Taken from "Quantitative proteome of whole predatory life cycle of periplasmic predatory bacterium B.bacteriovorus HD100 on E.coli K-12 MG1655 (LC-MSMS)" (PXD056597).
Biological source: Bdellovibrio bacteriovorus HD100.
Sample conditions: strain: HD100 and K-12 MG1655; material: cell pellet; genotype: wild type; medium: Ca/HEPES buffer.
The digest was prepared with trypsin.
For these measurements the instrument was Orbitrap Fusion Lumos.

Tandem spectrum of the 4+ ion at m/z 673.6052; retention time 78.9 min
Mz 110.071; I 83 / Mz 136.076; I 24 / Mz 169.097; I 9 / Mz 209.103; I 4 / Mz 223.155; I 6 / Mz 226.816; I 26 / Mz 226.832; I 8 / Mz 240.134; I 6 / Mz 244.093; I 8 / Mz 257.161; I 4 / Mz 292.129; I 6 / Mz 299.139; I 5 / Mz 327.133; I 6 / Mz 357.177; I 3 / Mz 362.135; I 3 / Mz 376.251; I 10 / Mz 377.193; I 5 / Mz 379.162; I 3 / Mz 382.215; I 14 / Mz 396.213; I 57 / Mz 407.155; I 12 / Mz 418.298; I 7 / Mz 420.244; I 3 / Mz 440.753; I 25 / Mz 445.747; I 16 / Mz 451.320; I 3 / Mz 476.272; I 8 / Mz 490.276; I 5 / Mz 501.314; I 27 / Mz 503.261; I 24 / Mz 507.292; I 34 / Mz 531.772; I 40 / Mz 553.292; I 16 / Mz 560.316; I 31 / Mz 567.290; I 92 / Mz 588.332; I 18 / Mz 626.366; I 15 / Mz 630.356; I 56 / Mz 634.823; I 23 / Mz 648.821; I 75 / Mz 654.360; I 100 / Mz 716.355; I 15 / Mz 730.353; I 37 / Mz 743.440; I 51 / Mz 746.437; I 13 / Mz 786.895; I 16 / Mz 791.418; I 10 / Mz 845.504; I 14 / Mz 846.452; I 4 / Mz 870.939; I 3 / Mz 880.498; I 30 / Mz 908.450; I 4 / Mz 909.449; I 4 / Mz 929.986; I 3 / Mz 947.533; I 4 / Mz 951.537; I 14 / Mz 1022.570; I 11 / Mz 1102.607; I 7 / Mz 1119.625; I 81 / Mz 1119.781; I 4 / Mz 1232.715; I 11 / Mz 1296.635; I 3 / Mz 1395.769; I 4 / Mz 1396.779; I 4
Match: [TMTpro]-AMFHVDGAYYLPAAHIEGAVVR, 99%
Modifications: a TMTpro tag on the N-terminus; Formula: C118[13C]7H188N30[15N]2O32S; Mass error: -1.7 ppm; Matched intensity: 85%; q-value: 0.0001; Taxon: Bdellovibrio bacteriovorus; Measured neutral mass: 2690.392 Da; Order taken from the database: G18-R22
What each peak is: H immonium at 110.07, Y immonium at 136.08, int(PA) at 169.10, int(AH) at 209.10, int(PAA) at 240.13, int(DGA) at 244.09, y2-17 at 257.16, int(GAY) at 292.13, int(YY-28) at 299.14, int(YY) at 327.13, int(EGAV) at 357.18, b1 at 376.25, int(PAAH) at 377.19, b4^2+ at 396.21, int(DGAY) at 407.16, y8^2+ at 440.75, b5^2+ at 445.75, y9^2+ at 476.27, int(PAAHI) at 490.28, y5 at 501.31, b6^2+ at 503.26, b2 at 507.29, b7^2+ at 531.77, y11^2+ at 560.32, b8^2+ at 567.29, a3 at 626.37, y6 at 630.36, b9^2+ at 648.82, b3 at 654.36, b10^2+ at 730.35, y7 at 743.44, b11^2+ at 786.90, b4 at 791.42, b13^2+ at 870.94, y8 at 880.50, y9 at 951.54, y10 at 1022.57, y11-17 at 1102.61, y11 at 1119.63, y12 at 1232.72, b9 at 1296.64, y13 at 1395.77, y13 isotope at 1396.78